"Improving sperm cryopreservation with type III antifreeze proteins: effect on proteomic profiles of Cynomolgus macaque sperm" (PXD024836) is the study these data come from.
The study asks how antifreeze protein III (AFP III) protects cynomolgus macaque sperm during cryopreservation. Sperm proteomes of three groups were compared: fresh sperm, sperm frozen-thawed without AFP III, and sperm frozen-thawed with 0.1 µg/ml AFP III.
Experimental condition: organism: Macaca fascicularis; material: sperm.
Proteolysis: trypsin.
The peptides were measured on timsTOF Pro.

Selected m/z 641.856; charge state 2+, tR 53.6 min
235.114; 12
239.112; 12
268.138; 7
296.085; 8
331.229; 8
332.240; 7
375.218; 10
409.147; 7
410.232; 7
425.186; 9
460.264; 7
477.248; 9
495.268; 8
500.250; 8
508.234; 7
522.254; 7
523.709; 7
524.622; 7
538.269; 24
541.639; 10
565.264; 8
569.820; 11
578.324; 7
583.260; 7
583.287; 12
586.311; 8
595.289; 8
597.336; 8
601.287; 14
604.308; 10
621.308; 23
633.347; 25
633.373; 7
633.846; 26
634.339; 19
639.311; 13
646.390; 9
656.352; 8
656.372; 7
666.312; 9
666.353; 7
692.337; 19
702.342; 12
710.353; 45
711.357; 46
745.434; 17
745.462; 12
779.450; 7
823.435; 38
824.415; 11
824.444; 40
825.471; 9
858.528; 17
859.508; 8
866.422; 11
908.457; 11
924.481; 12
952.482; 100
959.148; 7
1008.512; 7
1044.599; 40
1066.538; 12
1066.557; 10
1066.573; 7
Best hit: no reliable match